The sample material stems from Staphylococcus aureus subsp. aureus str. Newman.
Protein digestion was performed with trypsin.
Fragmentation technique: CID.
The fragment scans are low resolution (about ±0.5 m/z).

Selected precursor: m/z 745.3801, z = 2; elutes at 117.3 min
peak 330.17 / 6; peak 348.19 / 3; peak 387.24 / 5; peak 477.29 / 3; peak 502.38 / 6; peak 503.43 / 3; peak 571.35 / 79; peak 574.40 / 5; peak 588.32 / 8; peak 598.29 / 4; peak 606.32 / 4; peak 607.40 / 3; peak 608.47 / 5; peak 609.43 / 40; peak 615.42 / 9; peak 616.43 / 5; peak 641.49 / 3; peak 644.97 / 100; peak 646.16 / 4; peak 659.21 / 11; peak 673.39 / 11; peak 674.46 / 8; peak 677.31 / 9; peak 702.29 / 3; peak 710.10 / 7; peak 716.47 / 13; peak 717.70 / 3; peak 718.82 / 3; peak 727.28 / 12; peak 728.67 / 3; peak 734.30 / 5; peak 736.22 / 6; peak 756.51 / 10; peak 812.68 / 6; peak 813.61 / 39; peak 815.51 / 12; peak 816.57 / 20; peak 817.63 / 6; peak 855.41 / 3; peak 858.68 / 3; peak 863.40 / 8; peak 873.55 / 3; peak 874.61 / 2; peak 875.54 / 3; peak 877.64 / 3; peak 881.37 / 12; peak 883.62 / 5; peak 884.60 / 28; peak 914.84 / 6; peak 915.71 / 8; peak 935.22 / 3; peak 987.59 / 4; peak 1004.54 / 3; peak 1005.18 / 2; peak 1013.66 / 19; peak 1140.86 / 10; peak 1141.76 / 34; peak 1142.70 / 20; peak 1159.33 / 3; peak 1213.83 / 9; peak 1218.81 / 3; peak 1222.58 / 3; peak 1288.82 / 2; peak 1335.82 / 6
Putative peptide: EFAEEAGFPLMIK[+8.0142] (99%)
Chemical formula: C63[13C]6H104N12[15N]2O20S | Theoretical neutral mass: 1488.7414 Da | Precursor mass error: +2.8 ppm | Explained intensity: 37% | Backbone bonds with an ion: 9 of 12 | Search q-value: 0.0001 | Source protein: Pyruvate carboxylase (pycA, A0A0H3JRU9) | Position in protein: 149-161 | Organism: Staphylococcus aureus | Measured neutral mass: 1488.746 Da
Peak identities:
- 609.43: y5
- 813.61: y7
- 884.60: y8
- 1142.70: y10
- 1013.66: y9
- 716.47: b7-H2O
- 881.37: b8
- 659.21: b6-H2O
- 756.51: y6
- 1213.83: y11
- 677.31: b6
- 588.32: b5-H2O
- 863.40: b8-H2O
- 1335.82: b12
- 330.17: b3-H2O
- 734.30: b7
- 606.32: b5
- 477.29: b4
- 348.19: b3
- 1222.58: b11